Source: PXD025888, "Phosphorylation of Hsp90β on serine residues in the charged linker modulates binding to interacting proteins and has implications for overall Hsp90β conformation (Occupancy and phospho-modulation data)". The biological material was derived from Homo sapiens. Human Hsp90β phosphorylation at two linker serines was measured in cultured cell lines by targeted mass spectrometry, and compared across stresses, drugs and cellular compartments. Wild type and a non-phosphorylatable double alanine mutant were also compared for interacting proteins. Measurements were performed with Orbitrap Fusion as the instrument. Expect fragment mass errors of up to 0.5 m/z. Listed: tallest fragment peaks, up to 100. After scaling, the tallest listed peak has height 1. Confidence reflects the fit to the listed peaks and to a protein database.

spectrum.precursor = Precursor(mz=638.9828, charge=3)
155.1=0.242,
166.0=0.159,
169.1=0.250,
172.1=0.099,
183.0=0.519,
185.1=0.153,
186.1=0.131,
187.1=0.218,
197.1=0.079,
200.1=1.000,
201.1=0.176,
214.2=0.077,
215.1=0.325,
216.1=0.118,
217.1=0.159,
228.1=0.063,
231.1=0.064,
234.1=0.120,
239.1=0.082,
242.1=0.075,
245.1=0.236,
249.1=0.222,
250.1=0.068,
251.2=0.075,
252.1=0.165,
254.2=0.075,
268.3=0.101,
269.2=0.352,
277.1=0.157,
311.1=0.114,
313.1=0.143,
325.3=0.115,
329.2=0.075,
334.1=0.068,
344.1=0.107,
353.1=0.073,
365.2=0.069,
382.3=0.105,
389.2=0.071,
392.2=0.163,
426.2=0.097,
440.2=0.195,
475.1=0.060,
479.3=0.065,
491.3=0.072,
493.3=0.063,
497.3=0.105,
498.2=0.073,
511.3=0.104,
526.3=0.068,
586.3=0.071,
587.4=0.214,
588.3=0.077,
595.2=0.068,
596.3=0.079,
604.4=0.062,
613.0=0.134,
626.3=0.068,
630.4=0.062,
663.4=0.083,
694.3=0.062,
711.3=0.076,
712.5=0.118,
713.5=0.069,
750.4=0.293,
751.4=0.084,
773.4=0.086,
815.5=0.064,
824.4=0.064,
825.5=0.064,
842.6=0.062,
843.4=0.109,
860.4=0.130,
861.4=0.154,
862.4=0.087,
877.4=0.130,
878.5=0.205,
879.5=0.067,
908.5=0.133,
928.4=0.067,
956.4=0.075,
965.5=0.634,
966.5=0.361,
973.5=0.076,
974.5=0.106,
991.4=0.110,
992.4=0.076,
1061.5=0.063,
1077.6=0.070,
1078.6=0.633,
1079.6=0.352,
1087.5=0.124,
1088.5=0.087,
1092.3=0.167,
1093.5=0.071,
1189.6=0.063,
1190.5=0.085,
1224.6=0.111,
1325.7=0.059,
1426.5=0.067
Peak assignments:
y2: 269.2
b2: 215.1
y1: 155.1
a2: 187.1
y2-NH3: 252.1
y10++: 613.0
y15++: 908.5
y7: 860.4
y9: 1087.5
y10: 1224.6
y7-NH3: 843.4
b3: 344.1
y3: 382.3
y4: 511.3
y9 M+1: 1088.5
y6: 773.4
y11++ or a6: 663.4
b2-H2O: 197.1
y8: 973.5
y2-H2O: 251.2
y8-NH3: 956.4
b4: 491.3
y3-NH3: 365.2
y5: 626.3
y4-H2O: 493.3
y11: 1325.7
Plausible peptides: {"VDEFVTHNLSFDEINK(+8)": "secure"}
Calculated mass: 1913.9251 Da | Intensity explained: 23% | Bonds covered: 15 of 15 | Protein match: Alcohol dehydrogenase class-3 (ADH5, P11766) | Protein's organism: Homo sapiens